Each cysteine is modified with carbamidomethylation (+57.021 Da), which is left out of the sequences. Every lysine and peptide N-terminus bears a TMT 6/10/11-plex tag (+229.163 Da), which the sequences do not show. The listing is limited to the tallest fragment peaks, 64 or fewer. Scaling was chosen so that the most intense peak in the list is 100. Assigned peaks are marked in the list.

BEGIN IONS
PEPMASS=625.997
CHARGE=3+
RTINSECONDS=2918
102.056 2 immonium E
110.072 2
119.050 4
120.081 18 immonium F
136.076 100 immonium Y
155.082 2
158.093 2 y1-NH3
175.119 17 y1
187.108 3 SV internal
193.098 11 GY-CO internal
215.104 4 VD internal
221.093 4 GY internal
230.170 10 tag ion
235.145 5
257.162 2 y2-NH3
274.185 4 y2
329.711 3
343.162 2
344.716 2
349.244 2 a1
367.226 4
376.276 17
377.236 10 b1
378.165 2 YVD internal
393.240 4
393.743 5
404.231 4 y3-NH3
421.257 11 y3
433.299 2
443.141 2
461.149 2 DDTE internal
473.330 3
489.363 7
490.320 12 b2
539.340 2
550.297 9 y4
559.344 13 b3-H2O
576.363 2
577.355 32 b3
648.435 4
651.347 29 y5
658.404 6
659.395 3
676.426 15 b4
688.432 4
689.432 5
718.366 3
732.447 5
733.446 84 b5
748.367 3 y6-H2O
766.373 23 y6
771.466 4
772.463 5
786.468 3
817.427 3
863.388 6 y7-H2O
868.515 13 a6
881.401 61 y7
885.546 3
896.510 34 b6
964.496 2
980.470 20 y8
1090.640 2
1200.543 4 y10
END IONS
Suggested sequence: FISVGYVDDTEFVR
ID confidence: firm
Modifications: only the fixed ones; Calculated mass: 1874.9617 Da; Explained intensity: 82%; Backbone bonds with an ion: 13 of 13; Neutral mass: 1874.969 Da

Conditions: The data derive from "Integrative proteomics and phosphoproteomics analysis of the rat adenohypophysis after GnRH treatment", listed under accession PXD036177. Species sampled: Rattus norvegicus. Recorded for this sample: material: adenohypophysis; multiplexed conditions: negative control and GnRH (gonadorelin) treated. Digestion: trypsin. Precursors were fragmented using HCD; instrument: Q Exactive HF.